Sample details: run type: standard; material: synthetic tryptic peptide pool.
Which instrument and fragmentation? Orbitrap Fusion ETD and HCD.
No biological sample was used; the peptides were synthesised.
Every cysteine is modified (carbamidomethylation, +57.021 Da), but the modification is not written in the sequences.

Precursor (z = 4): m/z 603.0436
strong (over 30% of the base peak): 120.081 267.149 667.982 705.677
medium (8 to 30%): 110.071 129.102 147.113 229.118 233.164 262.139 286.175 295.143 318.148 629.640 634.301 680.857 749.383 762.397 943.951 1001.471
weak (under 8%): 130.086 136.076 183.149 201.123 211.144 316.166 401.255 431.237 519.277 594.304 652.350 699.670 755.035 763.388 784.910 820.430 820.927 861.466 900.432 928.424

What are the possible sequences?
FFIDSCAAHGPPTFVKDSAVDK (confidence 0.99)

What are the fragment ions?
- 147.113: y1
- 262.139: y2
- 519.277: y5
- 634.301: y6
- 762.397: y7
- 861.466: y8
- 431.237: y8(2+)
- 652.350: y12(2+)
- 680.857: y13(2+)
- 749.383: y14(2+)
- 784.910: y15(2+)
- 820.430: y16(2+)
- 900.432: y17(2+)
- 943.951: y18(2+)
- 629.640: y18(3+)
- 1001.471: y19(2+)
- 667.982: y19(3+)
- 705.677: y20(3+)
- 295.143: b2
- 129.102: y1-H2O
- 130.086: y1-NH3
- 267.149: a2
- 201.123: internal ID-CO
- 229.118: internal ID
- 110.071: immonium H
- 120.081: immonium F
- 763.388: y7 iso1
- 820.927: y16(2+) iso1

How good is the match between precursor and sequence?
Theoretical m/z 603.0440; mass error -0.7 ppm.

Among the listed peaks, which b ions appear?
b2.

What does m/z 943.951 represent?
That peak, m/z 943.951, is y18(2+): the last 18 residues (SCAAHGPPTFVKDSAVDK), charge 2+.